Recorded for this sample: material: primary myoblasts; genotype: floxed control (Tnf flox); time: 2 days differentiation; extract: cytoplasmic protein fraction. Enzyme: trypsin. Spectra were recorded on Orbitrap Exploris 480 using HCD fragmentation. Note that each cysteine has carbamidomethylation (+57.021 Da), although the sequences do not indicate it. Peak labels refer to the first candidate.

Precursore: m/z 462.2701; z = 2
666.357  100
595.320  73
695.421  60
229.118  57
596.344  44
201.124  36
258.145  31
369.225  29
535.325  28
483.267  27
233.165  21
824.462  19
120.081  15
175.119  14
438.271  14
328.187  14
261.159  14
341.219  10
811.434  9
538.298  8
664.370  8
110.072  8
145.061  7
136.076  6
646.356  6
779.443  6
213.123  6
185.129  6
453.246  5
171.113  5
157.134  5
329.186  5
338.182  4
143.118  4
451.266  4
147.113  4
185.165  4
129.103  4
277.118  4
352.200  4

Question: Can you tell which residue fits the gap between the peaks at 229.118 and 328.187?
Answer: The peaks are 99.069 apart, matching valine (V) with residue mass 99.068.

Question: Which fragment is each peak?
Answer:
175.119: y1
201.124: a2
229.118: b2
328.187: b3
352.200: y3-NH3
369.225: y3
483.267: y4
695.421: y6
824.462: y7

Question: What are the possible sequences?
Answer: VEVLNPPR, 99%
Further peaks fit a co-eluting peptide: IFEPPPPK/2 at m/z 462.76, with y1 147.113, b2 261.159, y3 341.219, y4 438.271, y5 535.325, y6 664.370, y7 811.434